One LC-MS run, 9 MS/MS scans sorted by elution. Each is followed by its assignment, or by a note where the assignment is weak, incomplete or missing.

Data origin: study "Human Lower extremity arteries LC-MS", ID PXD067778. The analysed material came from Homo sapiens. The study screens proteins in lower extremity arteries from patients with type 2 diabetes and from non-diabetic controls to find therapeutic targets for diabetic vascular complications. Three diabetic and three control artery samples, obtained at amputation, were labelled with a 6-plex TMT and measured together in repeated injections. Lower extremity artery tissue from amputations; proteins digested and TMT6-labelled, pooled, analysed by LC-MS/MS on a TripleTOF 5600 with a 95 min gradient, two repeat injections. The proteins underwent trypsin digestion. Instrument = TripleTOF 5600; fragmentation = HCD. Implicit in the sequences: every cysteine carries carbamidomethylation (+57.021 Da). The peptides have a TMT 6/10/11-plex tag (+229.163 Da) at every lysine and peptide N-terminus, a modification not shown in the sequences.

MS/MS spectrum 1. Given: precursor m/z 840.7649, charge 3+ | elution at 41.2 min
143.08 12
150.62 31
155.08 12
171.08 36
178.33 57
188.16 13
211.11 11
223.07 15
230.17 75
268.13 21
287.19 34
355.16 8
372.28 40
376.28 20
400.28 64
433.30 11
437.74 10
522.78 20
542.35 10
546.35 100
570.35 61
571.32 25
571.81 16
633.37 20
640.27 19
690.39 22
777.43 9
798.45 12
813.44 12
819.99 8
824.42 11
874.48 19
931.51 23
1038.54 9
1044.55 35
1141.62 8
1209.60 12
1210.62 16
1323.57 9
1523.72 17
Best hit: GLP[Oxidation]GPP[Oxidation]GSNGNP[Oxidation]GPP[Oxidation]GPSGSP[Oxidation]GK 65%
Peak labels: 376.28 -> y1, 433.30 -> y2, 546.35 -> y3, 633.37 -> y4, 690.39 -> y5, 777.43 -> y6, 874.48 -> y7, 437.74 -> y7++, 931.51 -> y8, 1044.55 -> y9, 522.78 -> y9++, 1141.62 -> y10, 287.19 -> b1, 400.28 -> b2, 570.35 -> b4, 1038.54 -> b9, 1209.60 -> b11, 372.28 -> a2, 542.35 -> a4, 143.08 -> int(P[Oxidation]G-CO), 155.08 -> int(GP), 171.08 -> int(P[Oxidation]G), 211.11 -> int(PP[Oxidation]), 268.13 -> int(P[Oxidation]GP), 355.16 -> int(PP[Oxidation]GS), 230.17 -> whole tag

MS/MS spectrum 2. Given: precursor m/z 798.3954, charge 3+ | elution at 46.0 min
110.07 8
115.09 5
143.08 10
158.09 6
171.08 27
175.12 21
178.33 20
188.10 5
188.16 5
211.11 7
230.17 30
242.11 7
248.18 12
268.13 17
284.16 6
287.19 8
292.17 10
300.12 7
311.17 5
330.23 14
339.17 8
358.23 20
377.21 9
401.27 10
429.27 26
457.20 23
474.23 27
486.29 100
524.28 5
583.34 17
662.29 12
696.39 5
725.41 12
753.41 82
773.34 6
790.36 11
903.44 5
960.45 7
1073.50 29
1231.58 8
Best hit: GAAGPP[Oxidation]GPP[Oxidation]GAAGTP[Oxidation]GLQGMP[Oxidation]GER 70%
Peak labels: 175.12 -> y1, 474.23 -> y4, 662.29 -> y6, 790.36 -> y7, 903.44 -> y8, 960.45 -> y9, 1073.50 -> y10, 1231.58 -> y12, 287.19 -> b1, 358.23 -> b2, 429.27 -> b3, 486.29 -> b4, 583.34 -> b5, 696.39 -> b6, 753.41 -> b7, 158.09 -> y1-NH3, 457.20 -> y4-NH3, 330.23 -> a2, 401.27 -> a3, 725.41 -> a7, 115.09 -> int(AA-CO), 143.08 -> int(AA), 171.08 -> int(P[Oxidation]G), 211.11 -> int(PP[Oxidation]), 242.11 -> int(P[Oxidation]GA), 268.13 -> int(GPP[Oxidation]), 284.16 -> int(P[Oxidation]GL), 300.12 -> int(P[Oxidation]GE), 339.17 -> int(AGPP[Oxidation]), 230.17 -> whole tag

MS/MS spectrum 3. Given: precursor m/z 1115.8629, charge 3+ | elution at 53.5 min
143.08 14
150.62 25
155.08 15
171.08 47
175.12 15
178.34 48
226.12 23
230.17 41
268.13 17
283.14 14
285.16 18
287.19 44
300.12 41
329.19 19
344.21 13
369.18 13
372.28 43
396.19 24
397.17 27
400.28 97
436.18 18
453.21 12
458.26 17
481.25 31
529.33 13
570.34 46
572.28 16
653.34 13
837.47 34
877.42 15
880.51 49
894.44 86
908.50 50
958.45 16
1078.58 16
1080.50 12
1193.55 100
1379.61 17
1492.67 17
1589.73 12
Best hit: GLP[Oxidation]GPP[Oxidation]GAP[Oxidation]GPQGFQGPP[Oxidation]GEP[Oxidation]GEP[Oxidation]GASGPM[Oxidation]GPR 30%
Peak labels: 175.12 -> y1, 329.19 -> y3, 958.45 -> y10, 287.19 -> b1, 400.28 -> b2, 570.34 -> b4, 837.47 -> b7, 908.50 -> b8, 1078.58 -> b10, 653.34 -> y7-CH4SO, 894.44 -> y10-CH4SO, 1080.50 -> y12-CH4SO, 1193.55 -> y13-CH4SO, 1492.67 -> y16-CH4SO, 1589.73 -> y17-CH4SO, 1379.61 -> y29-H2O++, 372.28 -> a2, 880.51 -> a8, 268.13 -> int(P[Oxidation]GP), 283.14 -> int(GPQ), 300.12 -> int(P[Oxidation]GE), 396.19 -> int(P[Oxidation]GPQ), 397.17 -> int(PP[Oxidation]GE), 453.21 -> int(P[Oxidation]GPQG), 230.17 -> whole tag

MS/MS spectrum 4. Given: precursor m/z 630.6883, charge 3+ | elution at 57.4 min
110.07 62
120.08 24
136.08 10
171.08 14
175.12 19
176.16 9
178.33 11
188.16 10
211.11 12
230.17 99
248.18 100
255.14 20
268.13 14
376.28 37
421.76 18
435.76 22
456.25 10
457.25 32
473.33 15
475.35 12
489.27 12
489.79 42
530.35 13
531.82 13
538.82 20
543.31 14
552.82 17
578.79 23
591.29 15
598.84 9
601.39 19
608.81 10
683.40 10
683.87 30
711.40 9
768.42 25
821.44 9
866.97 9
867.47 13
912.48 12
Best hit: FKEDLLNN[Deamidated]GQPR 40%
Peak labels: 175.12 -> y1, 457.25 -> y4, 912.48 -> y8, 578.79 -> y10++, 489.79 -> b4++, 255.14 -> y2-NH3, 120.08 -> immonium F, 230.17 -> whole tag

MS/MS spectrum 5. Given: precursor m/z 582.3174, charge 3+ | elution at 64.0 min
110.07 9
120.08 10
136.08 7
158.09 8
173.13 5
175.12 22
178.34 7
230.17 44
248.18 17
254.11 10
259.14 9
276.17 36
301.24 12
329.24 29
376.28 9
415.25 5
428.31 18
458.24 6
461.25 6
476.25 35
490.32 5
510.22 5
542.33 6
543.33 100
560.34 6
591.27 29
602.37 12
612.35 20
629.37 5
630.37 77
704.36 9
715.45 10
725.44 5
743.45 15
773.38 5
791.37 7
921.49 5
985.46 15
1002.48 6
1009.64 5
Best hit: VVDSLQTS[Dehydrated]LDAETR 75% or VVDSLQT[Dehydrated]SLDAETR 15%
The peaks do not settle the modification site.
Peak labels, assuming the first: 175.12 -> y1, 276.17 -> y2, 476.25 -> y4, 591.27 -> y5, 704.36 -> y6, 773.38 -> y7, 1002.48 -> y9, 329.24 -> b1, 428.31 -> b2, 543.33 -> b3, 630.37 -> b4, 743.45 -> b5, 158.09 -> y1-NH3, 259.14 -> y2-NH3, 458.24 -> y4-H2O, 985.46 -> y9-NH3, 612.35 -> b4-H2O, 725.44 -> b5-H2O, 301.24 -> a1, 602.37 -> a4, 715.45 -> a5, 230.17 -> whole tag

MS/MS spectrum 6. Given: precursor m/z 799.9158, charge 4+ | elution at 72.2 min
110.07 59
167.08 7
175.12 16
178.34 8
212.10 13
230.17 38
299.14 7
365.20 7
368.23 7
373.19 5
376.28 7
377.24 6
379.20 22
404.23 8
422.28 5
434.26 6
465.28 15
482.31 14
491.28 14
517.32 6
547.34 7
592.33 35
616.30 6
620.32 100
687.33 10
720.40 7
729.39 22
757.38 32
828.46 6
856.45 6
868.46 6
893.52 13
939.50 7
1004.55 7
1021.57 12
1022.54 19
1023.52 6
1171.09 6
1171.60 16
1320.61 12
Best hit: FGGEHVPNSPFQVTALAGDQPSVQPPLR + a sodium ion in place of a proton (+21.982 Da) (site open) 40%
Peak labels: 175.12 -> y1, 482.31 -> y4, 893.52 -> y8, 1021.57 -> y9, 1171.09 -> y22++, 377.24 -> b1, 434.26 -> b2, 491.28 -> b3, 620.32 -> b4, 757.38 -> b5, 379.20 -> b5++, 856.45 -> b6, 368.23 -> y3-NH3, 465.28 -> y4-NH3, 1004.55 -> y9-NH3, 592.33 -> a4, 729.39 -> a5, 828.46 -> a6, 212.10 -> int(PN), 299.14 -> int(PNS), 373.19 -> int(PFQ), 110.07 -> immonium H, 230.17 -> whole tag, 1171.60 -> y22++ isotope

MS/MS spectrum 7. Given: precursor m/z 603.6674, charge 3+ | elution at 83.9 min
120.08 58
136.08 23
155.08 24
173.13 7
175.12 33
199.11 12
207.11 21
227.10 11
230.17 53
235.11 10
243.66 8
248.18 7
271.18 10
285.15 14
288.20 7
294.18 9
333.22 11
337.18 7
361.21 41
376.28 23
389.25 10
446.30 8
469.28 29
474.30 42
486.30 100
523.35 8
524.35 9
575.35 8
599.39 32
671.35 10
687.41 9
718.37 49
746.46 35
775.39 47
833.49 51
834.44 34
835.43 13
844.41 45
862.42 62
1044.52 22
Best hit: MIEN[Deamidated]GSLSFLPTLR as its M+1 isotope 90%
Peak labels: 175.12 -> y1, 288.20 -> y2, 389.25 -> y3, 486.30 -> y4, 243.66 -> y4++, 599.39 -> y5, 746.46 -> y6, 833.49 -> y7, 361.21 -> b1, 474.30 -> b2, 718.37 -> b4, 775.39 -> b5, 862.42 -> b6, 271.18 -> y2-NH3, 469.28 -> y4-NH3, 844.41 -> b6-H2O, 1044.52 -> b8-H2O, 333.22 -> a1, 446.30 -> a2, 575.35 -> a3, 199.11 -> int(PT), 207.11 -> int(SF-CO), 235.11 -> int(SF), 120.08 -> immonium F, 230.17 -> whole tag

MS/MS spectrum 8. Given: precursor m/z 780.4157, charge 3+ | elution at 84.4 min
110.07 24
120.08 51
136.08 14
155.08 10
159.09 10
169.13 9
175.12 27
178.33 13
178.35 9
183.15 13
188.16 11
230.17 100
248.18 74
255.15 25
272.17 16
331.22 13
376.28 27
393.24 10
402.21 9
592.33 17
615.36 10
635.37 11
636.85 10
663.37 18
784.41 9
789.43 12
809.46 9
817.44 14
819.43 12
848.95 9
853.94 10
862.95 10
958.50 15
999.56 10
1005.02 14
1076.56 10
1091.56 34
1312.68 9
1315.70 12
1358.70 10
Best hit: none found

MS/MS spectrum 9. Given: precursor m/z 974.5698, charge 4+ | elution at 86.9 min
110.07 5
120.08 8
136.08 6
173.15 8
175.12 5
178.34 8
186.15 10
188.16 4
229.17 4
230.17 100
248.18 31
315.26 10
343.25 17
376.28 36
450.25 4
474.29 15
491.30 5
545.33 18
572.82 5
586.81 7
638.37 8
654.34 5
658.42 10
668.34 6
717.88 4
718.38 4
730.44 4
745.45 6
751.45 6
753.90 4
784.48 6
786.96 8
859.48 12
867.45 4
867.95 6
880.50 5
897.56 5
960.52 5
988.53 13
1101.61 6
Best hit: LMALSNEIKNPTIPLKSELAYEIFDK as its M+1 isotope 99%
Peak labels: 376.28 -> y1, 491.30 -> y2, 638.37 -> y3, 751.45 -> y4, 880.50 -> y5, 343.25 -> b1, 474.29 -> b2, 545.33 -> b3, 658.42 -> b4, 745.45 -> b5, 859.48 -> b6, 988.53 -> b7, 1101.61 -> b8, 786.96 -> b10++, 315.26 -> a1, 784.48 -> int(PLKSE), 897.56 -> int(PLKSEL), 120.08 -> immonium F, 136.08 -> immonium Y, 230.17 -> whole tag